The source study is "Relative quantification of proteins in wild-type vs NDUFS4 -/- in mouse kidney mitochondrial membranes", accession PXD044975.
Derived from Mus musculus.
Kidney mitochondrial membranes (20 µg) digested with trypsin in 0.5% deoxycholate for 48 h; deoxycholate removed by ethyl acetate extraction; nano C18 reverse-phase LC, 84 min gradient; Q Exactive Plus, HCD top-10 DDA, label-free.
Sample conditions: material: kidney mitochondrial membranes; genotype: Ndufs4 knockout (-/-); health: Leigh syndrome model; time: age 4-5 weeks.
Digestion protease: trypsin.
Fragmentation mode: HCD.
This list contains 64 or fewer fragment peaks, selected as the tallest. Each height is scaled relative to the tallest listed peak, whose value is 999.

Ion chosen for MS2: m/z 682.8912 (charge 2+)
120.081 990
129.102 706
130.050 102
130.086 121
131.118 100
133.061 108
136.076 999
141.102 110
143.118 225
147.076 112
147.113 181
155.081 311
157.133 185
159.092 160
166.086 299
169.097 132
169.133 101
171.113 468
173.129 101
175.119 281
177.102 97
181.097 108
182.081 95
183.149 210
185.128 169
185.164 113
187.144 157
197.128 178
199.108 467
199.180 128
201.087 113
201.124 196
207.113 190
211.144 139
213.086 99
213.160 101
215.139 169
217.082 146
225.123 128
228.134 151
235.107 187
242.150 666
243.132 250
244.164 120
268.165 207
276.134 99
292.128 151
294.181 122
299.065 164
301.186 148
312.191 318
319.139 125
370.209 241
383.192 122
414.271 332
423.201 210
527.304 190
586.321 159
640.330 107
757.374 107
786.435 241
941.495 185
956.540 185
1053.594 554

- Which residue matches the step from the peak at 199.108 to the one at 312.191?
  The separation is 113.083, consistent with leucine or isoleucine (L/I) at residue mass 113.084.

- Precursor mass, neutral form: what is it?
  First m/z − 1.00728, then × 2: 1363.768 Da.

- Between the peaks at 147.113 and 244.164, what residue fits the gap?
  It works out to 97.051, which fits proline (P) (residue mass 97.053).

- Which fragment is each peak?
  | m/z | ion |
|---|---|
| 147.113 | y_1 +K |
| 244.164 | y_2 +P |
| 301.186 | y_3 +G |
| 414.271 | y_4 +I |
| 586.321 | y_6 +GD |
| 786.435 | y_8 +TV |
| 956.540 | y_10 +GI |
| 1053.594 | y_11 +P |
| 527.304 | y_11²⁺ |
| 199.108 | b_2 +TP |
| 312.191 | b_3 +L |
| 129.102 | y_1-H2O |
| 130.086 | y_1-NH3 |
| 181.097 | b_2-H2O |
| 294.181 | b_3-H2O |
| 171.113 | a_2 |
| 268.165 | int LPG |
| 383.192 | int DIGP |

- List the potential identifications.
  TPLPGITVGDIGPK
Confidence: 99%

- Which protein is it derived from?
  Peroxisomal acyl-coenzyme A oxidase 2 (Acox2, Q9QXD1), residues 231 to 244.

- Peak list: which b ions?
  b2 and b3.